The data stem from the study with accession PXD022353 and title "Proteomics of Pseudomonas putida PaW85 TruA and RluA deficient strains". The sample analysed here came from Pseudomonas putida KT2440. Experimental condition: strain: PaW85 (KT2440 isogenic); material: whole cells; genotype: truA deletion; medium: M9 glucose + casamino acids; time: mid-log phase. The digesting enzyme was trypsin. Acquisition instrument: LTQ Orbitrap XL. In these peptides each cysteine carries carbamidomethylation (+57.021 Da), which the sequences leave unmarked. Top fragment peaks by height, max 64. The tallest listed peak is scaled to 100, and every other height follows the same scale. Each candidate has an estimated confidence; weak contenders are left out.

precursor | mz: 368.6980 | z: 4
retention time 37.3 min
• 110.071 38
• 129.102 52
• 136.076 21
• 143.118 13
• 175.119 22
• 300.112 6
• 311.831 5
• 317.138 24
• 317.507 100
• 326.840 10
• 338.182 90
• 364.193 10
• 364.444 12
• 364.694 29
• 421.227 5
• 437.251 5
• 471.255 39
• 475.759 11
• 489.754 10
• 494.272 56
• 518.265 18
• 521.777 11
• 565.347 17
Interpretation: CRLTGRPHGVYR (confidence 0.85) or CRITGRPHGVYR (confidence 0.10)
The I/L forms fit the peaks equally well.
Modified residues: only the fixed ones
Formula: C62H102N24O16S
Mass error: +0.2 ppm
Backbone bonds with an ion: 9 of 11
Species: Pseudomonas putida
Neutral mass: 1470.763 Da
Stretches of unproven order: C1-R2, G5-R6
Marked peaks for the leading candidate:
110.071	imm. H
136.076	imm. Y
175.119	y_1
300.112	b_2-NH3
317.138	b_2
326.840	b_8^3
338.182	y_2
364.193	precursor-H2O^4
364.444	precursor-NH3^4
364.694	y_6^2
421.227	b_7^2
437.251	y_3
471.255	y_8^2
489.754	b_8^2
494.272	y_4
518.265	b_9^2
521.777	y_9^2